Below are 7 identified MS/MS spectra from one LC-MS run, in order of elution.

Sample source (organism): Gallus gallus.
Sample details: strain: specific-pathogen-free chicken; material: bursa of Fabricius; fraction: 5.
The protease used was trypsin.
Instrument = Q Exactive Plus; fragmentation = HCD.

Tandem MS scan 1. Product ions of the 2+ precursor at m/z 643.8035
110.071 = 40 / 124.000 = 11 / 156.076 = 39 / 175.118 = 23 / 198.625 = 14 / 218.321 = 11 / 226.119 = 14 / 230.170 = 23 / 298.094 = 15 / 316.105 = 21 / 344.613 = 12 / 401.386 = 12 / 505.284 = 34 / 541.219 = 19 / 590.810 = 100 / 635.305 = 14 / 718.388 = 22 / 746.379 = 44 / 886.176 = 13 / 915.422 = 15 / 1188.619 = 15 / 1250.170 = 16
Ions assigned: 110.071 immonium H, 156.076 y1, 230.170 intact tag, 298.094 y2-H2O, 316.105 y2, 505.284 b3, 541.219 y4, 718.388 a6, 746.379 b6
Peptide: (+229.16)-STSPGSPQC(+57.02)H
P(correct): 0.90
Modified residues: a TMT 6/10/11-plex tag on the N-terminus and carbamidomethylation on C9
Calculated mass: 1285.5924 Da
Measured neutral mass: 1285.592 Da
Residues the ladder does not order: S1-S3, P4-S6, P7-Q8

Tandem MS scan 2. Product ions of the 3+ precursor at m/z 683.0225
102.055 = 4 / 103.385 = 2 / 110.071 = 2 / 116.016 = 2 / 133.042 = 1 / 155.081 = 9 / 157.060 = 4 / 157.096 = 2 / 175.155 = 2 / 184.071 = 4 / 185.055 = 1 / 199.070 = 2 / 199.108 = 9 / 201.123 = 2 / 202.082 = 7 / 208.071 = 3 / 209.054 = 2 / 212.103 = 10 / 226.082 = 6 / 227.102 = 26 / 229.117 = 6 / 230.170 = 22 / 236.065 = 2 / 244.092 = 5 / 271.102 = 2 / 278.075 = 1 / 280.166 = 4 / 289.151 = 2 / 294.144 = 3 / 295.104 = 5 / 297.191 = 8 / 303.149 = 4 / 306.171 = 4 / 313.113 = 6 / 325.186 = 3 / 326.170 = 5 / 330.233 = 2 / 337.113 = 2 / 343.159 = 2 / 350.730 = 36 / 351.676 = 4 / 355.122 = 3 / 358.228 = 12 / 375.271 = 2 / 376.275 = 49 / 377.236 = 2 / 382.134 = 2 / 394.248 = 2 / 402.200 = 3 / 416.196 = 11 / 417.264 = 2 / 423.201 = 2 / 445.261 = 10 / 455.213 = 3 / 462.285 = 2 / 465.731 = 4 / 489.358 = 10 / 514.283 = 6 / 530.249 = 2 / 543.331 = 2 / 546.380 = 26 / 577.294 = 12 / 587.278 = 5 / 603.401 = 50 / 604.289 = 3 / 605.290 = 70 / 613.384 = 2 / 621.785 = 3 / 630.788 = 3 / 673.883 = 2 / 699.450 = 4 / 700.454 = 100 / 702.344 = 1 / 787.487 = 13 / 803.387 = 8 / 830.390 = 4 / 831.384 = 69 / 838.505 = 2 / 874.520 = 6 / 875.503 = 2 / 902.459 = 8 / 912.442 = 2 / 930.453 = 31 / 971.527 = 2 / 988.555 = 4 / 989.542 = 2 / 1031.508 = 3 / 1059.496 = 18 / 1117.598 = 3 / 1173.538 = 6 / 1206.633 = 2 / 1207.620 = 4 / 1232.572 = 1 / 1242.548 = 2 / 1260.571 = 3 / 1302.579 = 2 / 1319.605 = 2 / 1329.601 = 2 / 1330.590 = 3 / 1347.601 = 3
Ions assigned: 102.055 immonium E, 133.042 immonium C(cam), 155.081 internal PG, 184.071 internal NS-H2O, 199.108 internal PE-CO, 201.123 internal EV-CO, 202.082 internal NS, 212.103 internal PGG, 226.082 internal EN-H2O, 227.102 internal PE, 229.117 internal EV, 230.170 intact tag, 244.092 internal EN, 325.186 internal PGGI, 326.170 internal PEV, 330.233 a1, 343.159 internal VEN, 350.730 y5++, 358.228 b1, 376.275 y1, 394.248 y6++, 417.264 a2, 445.261 b2, 455.213 internal PEVE, 489.358 y2, 546.380 y3, 577.294 a3, 587.278 b3-H2O, 603.401 y4, 605.290 b3, 700.454 y5, 702.344 b4, 787.487 y6, 803.387 a5, 831.384 b5, 874.520 y7, 902.459 a6, 912.442 b6-H2O, 930.453 b6, 971.527 y8-NH3, 988.555 y8, 1031.508 a7, 1059.496 b7, 1117.598 y9, 1173.538 b8, 1232.572 a9, 1260.571 b9, 1319.605 a10, 1329.601 b10-H2O, 1347.601 b10
Peptide: (+229.16)-QSC(+57.02)PEVENSSPGGIK(+229.16)
P(correct): 0.99
Modified residues: a TMT 6/10/11-plex tag on the N-terminus, carbamidomethylation on C3 and a TMT 6/10/11-plex tag on K15
Calculated mass: 2046.0457 Da
Measured neutral mass: 2046.046 Da
Residues the ladder does not order: none

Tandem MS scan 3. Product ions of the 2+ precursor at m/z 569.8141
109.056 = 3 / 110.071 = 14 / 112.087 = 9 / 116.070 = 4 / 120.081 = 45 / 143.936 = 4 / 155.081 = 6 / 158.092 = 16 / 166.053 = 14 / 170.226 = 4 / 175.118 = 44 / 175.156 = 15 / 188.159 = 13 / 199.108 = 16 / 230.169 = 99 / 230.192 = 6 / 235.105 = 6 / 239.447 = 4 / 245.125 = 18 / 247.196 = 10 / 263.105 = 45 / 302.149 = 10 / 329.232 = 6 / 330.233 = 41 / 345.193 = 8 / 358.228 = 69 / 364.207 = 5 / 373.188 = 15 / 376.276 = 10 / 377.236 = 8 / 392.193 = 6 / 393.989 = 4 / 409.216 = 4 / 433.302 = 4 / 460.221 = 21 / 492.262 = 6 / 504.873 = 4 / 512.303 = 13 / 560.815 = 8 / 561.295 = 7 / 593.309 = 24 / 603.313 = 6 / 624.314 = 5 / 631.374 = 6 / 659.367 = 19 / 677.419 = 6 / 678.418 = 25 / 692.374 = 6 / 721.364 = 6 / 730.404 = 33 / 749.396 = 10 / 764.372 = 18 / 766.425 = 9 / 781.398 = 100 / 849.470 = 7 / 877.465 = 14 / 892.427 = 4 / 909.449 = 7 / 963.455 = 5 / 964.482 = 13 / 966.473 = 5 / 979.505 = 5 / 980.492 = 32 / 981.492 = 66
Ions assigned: 112.087 immonium R-NH3, 120.081 immonium F, 155.081 internal PG, 158.092 y1-NH3, 175.118 y1, 230.169 intact tag, 235.105 internal FS, 245.125 y2-NH3, 302.149 internal PGF, 330.233 a1, 358.228 b1, 373.188 internal PGFA, 392.193 y3-NH3, 409.216 y3, 512.303 b3, 560.815 precursor-H2O++, 561.295 precursor-NH3++, 631.374 a4, 659.367 b4, 730.404 b5, 764.372 y7-NH3, 781.398 y7, 877.465 b6
Peptide: (+229.16)-QPGFAFSR
P(correct): 0.95
Modified residues: a TMT 6/10/11-plex tag on the N-terminus
Calculated mass: 1137.6134 Da
Measured neutral mass: 1137.614 Da
Residues the ladder does not order: P2-G3

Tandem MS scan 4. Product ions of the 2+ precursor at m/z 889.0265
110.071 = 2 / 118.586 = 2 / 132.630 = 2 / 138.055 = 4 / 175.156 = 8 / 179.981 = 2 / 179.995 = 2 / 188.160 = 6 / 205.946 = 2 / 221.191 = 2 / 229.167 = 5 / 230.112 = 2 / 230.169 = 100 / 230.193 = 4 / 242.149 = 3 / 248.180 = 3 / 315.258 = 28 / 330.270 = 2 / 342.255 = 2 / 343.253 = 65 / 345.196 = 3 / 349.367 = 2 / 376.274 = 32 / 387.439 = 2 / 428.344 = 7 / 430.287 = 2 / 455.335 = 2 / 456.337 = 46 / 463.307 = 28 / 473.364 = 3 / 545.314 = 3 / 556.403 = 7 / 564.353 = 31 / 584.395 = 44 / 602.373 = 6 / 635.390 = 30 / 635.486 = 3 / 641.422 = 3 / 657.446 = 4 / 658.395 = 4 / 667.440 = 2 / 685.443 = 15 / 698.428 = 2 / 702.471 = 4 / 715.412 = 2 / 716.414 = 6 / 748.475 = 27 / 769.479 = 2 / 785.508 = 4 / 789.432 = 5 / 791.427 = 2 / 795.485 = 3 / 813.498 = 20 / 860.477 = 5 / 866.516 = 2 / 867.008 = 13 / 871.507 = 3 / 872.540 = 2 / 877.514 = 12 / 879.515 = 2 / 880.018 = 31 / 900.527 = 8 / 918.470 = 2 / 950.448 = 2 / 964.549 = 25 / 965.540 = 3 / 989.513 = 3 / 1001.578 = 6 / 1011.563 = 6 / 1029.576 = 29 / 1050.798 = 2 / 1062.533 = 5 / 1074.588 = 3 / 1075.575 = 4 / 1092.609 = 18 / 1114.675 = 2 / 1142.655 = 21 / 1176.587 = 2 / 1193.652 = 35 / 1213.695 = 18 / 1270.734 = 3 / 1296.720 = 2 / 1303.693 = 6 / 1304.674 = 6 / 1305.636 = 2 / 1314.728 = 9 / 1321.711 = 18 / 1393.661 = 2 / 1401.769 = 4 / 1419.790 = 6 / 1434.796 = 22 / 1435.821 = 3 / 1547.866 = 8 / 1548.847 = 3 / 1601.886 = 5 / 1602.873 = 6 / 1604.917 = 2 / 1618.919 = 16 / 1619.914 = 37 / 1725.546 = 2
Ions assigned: 230.112 internal QT, 230.169 intact tag, 242.149 internal LQ, 315.258 a1, 343.253 b1, 376.274 y1, 428.344 a2, 456.337 b2, 463.307 y2, 556.403 a3, 564.353 y3, 584.395 b3, 635.390 y4, 657.446 a4, 685.443 b4, 748.475 y5, 785.508 a5, 795.485 b5-H2O, 813.498 b5, 872.540 a6, 877.514 y6, 880.018 precursor-H2O++, 900.527 b6, 964.549 y7, 1001.578 a7, 1011.563 b7-H2O, 1029.576 b7, 1074.588 y8-H2O, 1075.575 y8-NH3, 1092.609 y8, 1142.655 b8, 1193.652 y9, 1213.695 b9, 1296.720 b10-H2O, 1303.693 y10-H2O, 1304.674 y10-NH3, 1321.711 y10, 1401.769 b11, 1434.796 y11
Peptide: (+229.16)-LLQTQSELATSK(+229.16)
P(correct): 0.99
Modified residues: a TMT 6/10/11-plex tag on the N-terminus and a TMT 6/10/11-plex tag on K12
Calculated mass: 1776.0399 Da
Measured neutral mass: 1776.038 Da
Residues the ladder does not order: none

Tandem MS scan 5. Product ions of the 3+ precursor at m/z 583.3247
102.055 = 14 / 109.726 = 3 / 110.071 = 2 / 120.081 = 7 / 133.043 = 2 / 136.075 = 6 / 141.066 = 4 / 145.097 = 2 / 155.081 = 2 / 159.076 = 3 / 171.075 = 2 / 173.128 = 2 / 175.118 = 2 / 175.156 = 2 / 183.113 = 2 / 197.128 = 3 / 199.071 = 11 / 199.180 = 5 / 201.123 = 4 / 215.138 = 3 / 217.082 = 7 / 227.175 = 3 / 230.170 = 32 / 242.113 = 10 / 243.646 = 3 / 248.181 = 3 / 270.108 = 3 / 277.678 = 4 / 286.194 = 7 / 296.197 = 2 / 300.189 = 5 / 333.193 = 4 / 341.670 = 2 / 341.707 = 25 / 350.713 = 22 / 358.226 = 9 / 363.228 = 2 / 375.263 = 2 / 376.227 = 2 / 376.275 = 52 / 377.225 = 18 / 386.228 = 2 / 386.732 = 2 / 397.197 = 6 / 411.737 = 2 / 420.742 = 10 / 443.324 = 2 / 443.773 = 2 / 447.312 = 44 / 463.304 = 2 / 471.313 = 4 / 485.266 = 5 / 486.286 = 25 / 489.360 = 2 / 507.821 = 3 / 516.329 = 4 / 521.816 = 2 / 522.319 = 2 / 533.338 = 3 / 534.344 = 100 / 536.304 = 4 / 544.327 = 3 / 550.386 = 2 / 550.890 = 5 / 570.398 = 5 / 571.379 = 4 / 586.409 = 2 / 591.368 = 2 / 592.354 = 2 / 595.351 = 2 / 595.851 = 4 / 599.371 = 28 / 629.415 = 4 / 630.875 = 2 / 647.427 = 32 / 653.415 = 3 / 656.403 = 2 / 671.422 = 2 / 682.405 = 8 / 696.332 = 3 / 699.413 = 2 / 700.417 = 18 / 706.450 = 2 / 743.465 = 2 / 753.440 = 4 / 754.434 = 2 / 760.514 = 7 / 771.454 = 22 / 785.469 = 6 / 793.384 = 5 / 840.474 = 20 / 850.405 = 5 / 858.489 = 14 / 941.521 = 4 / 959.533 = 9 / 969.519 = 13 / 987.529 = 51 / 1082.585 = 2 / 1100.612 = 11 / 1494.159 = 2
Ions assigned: 133.043 immonium C(cam), 230.170 intact tag, 358.226 b2, 376.275 y1, 397.197 y4++, 471.313 b3, 536.304 y2, 653.415 b5-H2O, 671.422 b5, 696.332 y3, 785.469 b6, 793.384 y4, 850.405 y5
Peptide: (+229.16)-AGLLSNLGPC(+57.02)C(+57.02)K(+229.16)
P(correct): 0.90
Modified residues: a TMT 6/10/11-plex tag on the N-terminus, carbamidomethylation on C10, carbamidomethylation on C11 and a TMT 6/10/11-plex tag on K12
Calculated mass: 1746.9526 Da
Measured neutral mass: 1746.952 Da
Residues the ladder does not order: A1-G2, L4-S5
Further peaks fit a co-eluting peptide: (+229.16)-QQITASELLSAK(+229.16), 3+, precursor 583.02. Ions: 447.312 y2, 486.286 b2, 534.344 y3, 599.371 b3, 647.427 y4, 700.417 b4, 760.514 y5, 771.454 b5, 858.489 b6, 987.529 b7, 1100.612 b8

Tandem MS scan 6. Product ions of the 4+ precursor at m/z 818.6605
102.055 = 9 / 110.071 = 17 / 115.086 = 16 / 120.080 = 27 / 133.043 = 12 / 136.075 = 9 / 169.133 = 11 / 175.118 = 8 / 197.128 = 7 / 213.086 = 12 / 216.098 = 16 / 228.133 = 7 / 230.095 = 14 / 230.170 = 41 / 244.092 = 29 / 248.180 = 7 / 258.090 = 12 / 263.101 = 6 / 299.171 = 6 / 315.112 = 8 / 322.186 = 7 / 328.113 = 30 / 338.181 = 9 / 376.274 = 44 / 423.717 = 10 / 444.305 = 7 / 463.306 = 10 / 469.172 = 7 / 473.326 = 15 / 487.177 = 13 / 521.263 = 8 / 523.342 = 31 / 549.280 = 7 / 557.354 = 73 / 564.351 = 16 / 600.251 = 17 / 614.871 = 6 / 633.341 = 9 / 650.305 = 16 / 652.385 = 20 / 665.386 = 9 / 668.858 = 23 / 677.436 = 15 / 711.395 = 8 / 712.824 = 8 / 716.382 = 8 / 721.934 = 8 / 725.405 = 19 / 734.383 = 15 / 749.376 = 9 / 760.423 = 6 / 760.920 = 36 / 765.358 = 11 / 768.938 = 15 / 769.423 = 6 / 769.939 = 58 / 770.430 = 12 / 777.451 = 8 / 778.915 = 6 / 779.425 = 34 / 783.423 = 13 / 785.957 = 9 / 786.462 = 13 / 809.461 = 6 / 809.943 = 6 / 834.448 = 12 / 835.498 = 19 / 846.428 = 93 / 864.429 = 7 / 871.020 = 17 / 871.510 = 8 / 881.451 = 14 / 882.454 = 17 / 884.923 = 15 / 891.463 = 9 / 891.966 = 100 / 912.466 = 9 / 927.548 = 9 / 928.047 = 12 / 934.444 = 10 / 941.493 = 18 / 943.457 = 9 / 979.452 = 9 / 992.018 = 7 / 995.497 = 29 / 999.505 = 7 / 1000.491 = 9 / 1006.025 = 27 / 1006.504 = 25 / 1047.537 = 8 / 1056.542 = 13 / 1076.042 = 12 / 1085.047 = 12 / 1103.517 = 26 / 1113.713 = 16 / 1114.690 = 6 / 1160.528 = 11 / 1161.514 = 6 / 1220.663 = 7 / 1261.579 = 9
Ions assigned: 102.055 immonium E, 120.080 immonium F, 133.043 immonium C(cam), 136.075 immonium Y, 175.118 y1, 230.170 intact tag, 315.112 internal GPC(+57.02), 423.717 y8++, 521.263 y5, 650.305 y6, 668.858 b8++, 725.405 b9++, 749.376 y7, 760.920 b10++, 765.358 b5, 834.448 b11++, 846.428 y8, 864.429 b6, 891.966 b12++, 941.493 b13++, 979.452 b7, 1006.025 b14++, 1047.537 b15-H2O++, 1056.542 b15++, 1076.042 b16-H2O++, 1085.047 b16++, 1103.517 y10, 1160.528 y11, 1261.579 y12
Peptide: (+229.16)-GYEEGVDK(+229.16)LAFDVETGPC(+57.02)PVETSGTR
P(correct): 0.99
Modified residues: a TMT 6/10/11-plex tag on the N-terminus, a TMT 6/10/11-plex tag on K8 and carbamidomethylation on C18
Calculated mass: 3270.6120 Da
Measured neutral mass: 3270.613 Da
Residues the ladder does not order: G1-G5, P17-C18, T22-T25

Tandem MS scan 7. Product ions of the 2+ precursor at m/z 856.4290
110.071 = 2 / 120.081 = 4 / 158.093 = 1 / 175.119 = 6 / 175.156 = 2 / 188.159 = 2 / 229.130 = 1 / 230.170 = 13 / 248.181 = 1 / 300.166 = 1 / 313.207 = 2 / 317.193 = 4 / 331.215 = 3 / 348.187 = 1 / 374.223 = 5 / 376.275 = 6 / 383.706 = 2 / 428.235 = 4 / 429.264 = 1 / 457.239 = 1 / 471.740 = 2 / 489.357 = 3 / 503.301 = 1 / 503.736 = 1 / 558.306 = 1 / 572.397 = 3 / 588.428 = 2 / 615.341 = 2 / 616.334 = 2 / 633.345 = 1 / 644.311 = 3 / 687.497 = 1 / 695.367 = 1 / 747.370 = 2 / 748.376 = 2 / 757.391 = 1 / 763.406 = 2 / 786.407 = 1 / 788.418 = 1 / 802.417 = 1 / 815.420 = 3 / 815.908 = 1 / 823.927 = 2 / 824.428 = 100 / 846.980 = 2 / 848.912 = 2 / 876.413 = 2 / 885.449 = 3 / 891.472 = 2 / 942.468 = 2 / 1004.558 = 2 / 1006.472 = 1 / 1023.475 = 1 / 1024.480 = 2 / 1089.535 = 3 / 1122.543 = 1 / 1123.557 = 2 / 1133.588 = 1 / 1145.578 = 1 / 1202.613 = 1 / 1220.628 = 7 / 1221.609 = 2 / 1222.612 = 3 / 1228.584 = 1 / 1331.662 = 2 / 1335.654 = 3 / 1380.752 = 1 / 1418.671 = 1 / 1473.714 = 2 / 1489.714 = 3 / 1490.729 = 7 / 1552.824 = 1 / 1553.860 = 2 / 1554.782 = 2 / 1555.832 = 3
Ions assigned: 120.081 immonium F, 158.093 y1-NH3, 175.119 y1, 229.130 y2-NH3, 230.170 intact tag, 300.166 y3-NH3, 317.193 y3, 428.235 b2-CH4SO, 644.311 b4-CH4SO, 757.391 b5-CH4SO, 763.406 y7, 824.428 precursor-CH4SO++, 885.449 b6-CH4SO, 891.472 y8, 942.468 b7-CH4SO, 1004.558 y9, 1006.472 b7, 1089.535 b8-CH4SO, 1133.588 y10, 1202.613 y11-H2O, 1220.628 y11, 1331.662 b10-CH4SO, 1335.654 y12
Peptide: (+229.16)-M(+15.99)DSELQGFLEAAR
P(correct): 0.90
Modified residues: a TMT 6/10/11-plex tag on the N-terminus and oxidation on M1
Calculated mass: 1710.8450 Da
Measured neutral mass: 1710.843 Da
Residues the ladder does not order: F8-E10